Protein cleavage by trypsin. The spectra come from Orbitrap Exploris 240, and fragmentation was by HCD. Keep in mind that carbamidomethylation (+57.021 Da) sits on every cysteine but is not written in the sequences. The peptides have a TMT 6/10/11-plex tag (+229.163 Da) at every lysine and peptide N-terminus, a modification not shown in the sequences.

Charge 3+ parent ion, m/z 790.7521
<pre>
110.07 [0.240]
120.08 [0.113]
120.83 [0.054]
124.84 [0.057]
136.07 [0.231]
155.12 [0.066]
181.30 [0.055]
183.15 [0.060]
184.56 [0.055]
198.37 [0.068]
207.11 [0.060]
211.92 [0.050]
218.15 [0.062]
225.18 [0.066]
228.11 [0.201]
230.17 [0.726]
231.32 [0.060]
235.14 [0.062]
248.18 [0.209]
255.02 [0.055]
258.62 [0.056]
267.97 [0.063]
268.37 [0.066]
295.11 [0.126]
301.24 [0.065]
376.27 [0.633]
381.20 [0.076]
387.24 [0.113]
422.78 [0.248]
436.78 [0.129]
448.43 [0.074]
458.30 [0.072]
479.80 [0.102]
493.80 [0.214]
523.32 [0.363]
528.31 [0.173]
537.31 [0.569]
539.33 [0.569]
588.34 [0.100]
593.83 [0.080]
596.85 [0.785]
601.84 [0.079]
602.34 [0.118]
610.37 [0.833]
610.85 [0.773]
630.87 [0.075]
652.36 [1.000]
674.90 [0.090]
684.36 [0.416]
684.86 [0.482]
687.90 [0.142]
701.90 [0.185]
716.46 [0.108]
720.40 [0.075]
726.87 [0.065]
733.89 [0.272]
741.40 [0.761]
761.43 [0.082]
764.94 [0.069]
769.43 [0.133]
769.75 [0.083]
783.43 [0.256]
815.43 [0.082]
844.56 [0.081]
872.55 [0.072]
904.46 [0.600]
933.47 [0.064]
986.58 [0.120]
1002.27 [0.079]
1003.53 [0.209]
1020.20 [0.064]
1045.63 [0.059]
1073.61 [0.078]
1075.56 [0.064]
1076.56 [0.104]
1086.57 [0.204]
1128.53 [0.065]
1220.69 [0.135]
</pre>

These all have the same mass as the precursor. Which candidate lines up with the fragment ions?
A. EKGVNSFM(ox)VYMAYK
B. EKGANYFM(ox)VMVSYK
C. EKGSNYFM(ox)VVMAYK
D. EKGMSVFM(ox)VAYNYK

Option A, EKGVNSFM(ox)VYMAYK. Count the b and y ions that match: 17 for A, 3 for B, 7 for C and 4 for D.

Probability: 0.99
Marked peaks:
mz,ion
610.37,y3
610.85,b7++
741.40,y4
230.17,whole tag
376.27,y1
904.46,y5
537.31,b6++
539.33,y2
684.86,b8++ 13C
684.36,b8++
733.89,b9++
136.07,imm(Y)
493.80,b5++
1003.53,y6
1086.57,y7-CH4SO
528.31,b6-H2O++
1220.69,b7
436.78,b4++
295.11,int FM(ox)
986.58,b5
602.34,b7-NH3++
120.08,imm(F)
387.24,b3++
716.46,b2
815.43,b10++
844.56,a4
601.84,b7-H2O++
1073.61,b6
872.55,b4
1045.63,a6